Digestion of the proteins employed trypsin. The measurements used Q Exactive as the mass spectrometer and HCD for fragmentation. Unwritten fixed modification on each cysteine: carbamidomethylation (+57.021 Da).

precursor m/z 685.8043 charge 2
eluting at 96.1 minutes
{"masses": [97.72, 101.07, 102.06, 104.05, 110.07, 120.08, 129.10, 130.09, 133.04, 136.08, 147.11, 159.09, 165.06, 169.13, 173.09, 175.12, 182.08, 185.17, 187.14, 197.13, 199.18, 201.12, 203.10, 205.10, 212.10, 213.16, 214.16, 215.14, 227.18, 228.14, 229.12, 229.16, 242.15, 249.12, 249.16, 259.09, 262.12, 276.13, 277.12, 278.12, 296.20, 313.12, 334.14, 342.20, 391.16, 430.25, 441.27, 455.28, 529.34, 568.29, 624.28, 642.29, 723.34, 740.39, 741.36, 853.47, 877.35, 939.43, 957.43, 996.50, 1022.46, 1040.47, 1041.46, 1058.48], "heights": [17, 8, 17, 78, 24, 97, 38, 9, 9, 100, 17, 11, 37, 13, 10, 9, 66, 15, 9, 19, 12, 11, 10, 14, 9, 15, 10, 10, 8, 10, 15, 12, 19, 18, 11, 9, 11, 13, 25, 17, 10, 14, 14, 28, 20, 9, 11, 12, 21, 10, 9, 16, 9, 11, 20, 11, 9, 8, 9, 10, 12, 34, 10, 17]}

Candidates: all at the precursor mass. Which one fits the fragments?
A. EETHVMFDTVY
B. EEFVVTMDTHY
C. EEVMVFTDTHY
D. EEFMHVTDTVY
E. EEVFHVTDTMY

It's E: EEVFHVTDTMY. b and y ions matched in the spectrum: 2 for A, 2 for B, 2 for C, 2 for D and 7 for E.

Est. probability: 99%
Peak labels:
182.08,y1
313.12,y2
259.09,b2
642.29,b5
741.36,b6
957.43,b8
1058.48,b9
624.28,b5-H2O
723.34,b6-H2O
939.43,b8-H2O
1040.47,b9-H2O
102.06,a1
201.12,internal VT
229.12,internal EV
104.05,imm M
110.07,imm H
120.08,imm F
136.08,imm Y